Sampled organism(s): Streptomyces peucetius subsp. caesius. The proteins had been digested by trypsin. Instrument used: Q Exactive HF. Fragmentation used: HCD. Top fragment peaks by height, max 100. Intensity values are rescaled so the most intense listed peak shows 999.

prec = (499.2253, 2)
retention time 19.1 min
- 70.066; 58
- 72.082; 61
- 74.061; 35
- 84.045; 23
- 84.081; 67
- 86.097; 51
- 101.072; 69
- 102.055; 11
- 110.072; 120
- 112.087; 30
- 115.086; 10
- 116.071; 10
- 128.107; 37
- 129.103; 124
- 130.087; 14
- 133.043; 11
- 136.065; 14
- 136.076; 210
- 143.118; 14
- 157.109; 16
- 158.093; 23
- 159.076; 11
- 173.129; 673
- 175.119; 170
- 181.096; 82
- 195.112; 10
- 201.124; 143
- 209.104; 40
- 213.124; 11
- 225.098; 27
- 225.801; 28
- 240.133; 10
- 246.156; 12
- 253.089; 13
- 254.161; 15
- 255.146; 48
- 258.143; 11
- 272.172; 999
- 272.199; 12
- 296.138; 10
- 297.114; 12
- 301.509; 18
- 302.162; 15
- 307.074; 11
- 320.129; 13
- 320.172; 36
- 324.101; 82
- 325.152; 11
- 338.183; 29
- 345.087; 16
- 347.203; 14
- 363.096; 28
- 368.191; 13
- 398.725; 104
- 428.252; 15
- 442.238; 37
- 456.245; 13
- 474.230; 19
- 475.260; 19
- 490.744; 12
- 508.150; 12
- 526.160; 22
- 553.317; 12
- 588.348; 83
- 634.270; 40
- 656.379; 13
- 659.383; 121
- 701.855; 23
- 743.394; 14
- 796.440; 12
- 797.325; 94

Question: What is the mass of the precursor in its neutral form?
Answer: Neutral mass: 996.436 Da; formula: (m/z − 1.00728) × 2.

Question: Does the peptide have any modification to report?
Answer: Affirmative: carbamidomethylation on C4.

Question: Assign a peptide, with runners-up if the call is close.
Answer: TVYC[Carbamidomethyl]SDPR
Confidence: 0.99

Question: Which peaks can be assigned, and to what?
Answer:
  175.119 y1
  272.172 y2
  474.230 y4
  797.325 y6
  201.124 b2
  157.109 y1-H2O
  158.093 y1-NH3
  254.161 y2-H2O
  255.146 y2-NH3
  74.061 a1
  173.129 a2
  324.101 int. YC[Carbamidomethyl]
  345.087 int. C[Carbamidomethyl]SD-H2O
  363.096 int. C[Carbamidomethyl]SD
  526.160 int. YC[Carbamidomethyl]SD
  70.066 immonium P
  72.082 immonium V
  112.087 immonium R-NH3
  133.043 immonium C(cam)
  136.076 immonium Y

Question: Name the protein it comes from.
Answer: Metalloprotease (OGH68_11465, A0ABY6I7U1), residues 64 to 71.

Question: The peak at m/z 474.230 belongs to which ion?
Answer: The signal at m/z 474.230 is annotated y4: the last 4 residues (SDPR), charge 1+.

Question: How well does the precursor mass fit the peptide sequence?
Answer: Error in ppm: +2.6 (calculated m/z 499.2240).

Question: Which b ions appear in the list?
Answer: b2.